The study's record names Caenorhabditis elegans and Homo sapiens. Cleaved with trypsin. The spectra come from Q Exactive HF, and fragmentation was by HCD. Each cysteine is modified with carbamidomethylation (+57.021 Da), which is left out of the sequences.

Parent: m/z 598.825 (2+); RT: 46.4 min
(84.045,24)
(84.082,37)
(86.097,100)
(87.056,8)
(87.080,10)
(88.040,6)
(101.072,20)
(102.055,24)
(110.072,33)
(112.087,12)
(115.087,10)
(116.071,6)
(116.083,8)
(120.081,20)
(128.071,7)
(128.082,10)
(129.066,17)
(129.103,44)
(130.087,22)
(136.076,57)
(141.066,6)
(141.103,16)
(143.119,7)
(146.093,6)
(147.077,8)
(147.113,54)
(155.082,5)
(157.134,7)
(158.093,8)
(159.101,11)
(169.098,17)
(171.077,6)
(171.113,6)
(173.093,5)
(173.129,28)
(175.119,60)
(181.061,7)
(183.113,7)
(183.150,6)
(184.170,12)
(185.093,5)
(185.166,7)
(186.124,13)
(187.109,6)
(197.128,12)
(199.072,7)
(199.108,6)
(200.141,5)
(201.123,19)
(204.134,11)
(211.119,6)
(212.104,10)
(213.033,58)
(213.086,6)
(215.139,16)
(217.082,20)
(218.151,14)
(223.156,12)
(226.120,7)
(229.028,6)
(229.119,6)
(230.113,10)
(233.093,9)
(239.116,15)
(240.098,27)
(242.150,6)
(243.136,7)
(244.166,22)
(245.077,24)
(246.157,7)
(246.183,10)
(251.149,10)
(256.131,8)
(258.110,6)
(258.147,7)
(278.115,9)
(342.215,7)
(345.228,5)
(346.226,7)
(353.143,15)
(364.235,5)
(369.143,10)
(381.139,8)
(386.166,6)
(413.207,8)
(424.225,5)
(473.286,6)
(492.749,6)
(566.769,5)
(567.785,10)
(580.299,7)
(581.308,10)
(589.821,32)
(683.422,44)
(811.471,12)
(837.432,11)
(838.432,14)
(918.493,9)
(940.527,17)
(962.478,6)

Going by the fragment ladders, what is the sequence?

A neutral mass of 1195.635 Da follows from the precursor at m/z 598.825 with charge 2+.

y series from the C-terminal end, starting value H2O + H+ (19.018):
y1 175.119: +156.101 = R
y2 246.157: +71.038 = A
y3 345.228: +99.071 = V
y4 473.286: +128.058 = Q
y6 683.422: +210.136 = maybe L/I + P; order not shown
y7 811.471: +128.049 = Q
y8 940.527: +129.056 = E
Final y -> MH+: 256.12 = tentatively Q + Q

Putting the steps together: <256.12>EQ<210.136>QVAR. This is not a full sequence.

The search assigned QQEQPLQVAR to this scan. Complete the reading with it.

The gap of 256.12 is QQ, calculated 256.117.
The gap of 210.136 is PL, calculated 210.137.
Peptide mass: 1195.631 Da (calculated).

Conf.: firm
Fragment ions: Imm-L/I 86.097 | y1+ 175.119 | y6+ 683.422 | precursor-H2O++ 589.821 | b2-NH3+ 240.098 | Imm-E-H2O 84.045 | Imm-E 102.055 | a1+ 101.072 | y8+ 940.527 | b2-H2O+ 239.116 | Imm-R-NH3 112.087 | y7+ 811.471 | b3-NH3+ 369.143 | y1-NH3+ 158.093 | y6++ 342.215 | y2+ 246.157 | b3+ 386.166 | y4+ 473.286 | y3+ 345.228